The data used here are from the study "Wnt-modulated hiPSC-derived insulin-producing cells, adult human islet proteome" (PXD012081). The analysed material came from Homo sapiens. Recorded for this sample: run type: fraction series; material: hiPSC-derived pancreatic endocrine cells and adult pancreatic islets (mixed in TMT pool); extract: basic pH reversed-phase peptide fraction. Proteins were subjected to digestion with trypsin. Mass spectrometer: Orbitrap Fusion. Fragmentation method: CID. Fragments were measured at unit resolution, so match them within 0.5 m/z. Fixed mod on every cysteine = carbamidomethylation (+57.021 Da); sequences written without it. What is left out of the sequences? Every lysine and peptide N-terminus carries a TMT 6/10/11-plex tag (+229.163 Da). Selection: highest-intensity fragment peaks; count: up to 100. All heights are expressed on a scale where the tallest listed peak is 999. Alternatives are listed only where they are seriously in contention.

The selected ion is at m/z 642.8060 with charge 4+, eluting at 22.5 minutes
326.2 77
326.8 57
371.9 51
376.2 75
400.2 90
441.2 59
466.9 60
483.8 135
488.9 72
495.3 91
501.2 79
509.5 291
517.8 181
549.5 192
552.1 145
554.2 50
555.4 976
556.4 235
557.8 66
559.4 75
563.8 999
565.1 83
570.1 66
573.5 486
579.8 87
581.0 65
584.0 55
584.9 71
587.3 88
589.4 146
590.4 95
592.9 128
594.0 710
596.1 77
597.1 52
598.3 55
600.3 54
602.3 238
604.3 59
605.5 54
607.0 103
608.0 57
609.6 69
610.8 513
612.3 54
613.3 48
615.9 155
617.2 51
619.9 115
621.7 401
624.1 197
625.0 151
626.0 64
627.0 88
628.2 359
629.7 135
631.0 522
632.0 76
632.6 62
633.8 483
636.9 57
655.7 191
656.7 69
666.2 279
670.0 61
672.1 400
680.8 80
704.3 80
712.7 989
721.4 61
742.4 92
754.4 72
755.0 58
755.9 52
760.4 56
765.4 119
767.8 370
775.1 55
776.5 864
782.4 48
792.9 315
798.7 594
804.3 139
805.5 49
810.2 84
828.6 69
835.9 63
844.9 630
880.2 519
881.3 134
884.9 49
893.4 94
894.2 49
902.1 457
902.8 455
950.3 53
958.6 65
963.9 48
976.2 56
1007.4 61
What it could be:
- GPGNPLDHQITNERGESSCDR 99%
Modifications: only the fixed ones
Monoisotopic mass: 2567.1986 Da
Mass error: -1.4 ppm
Share of listed intensity explained: 44%
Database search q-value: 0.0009
Protein's organism: Homo sapiens
Assignments: 624.1: y5, 810.2: y7, 483.8: y8(2+), 655.7: y11(2+), 712.7: y12(2+), 776.5: y13(2+), 844.9: y14(2+), 563.8: y14(3+), 902.1: y15(2+), 441.2: b3, 555.4: b4, 765.4: b6, 509.5: b8(2+), 573.5: b9(2+), 629.7: b10(2+), 798.7: b20(3+), 607.0: y5-NH3, 880.2: b7 or b14(2+), 556.4: b4+i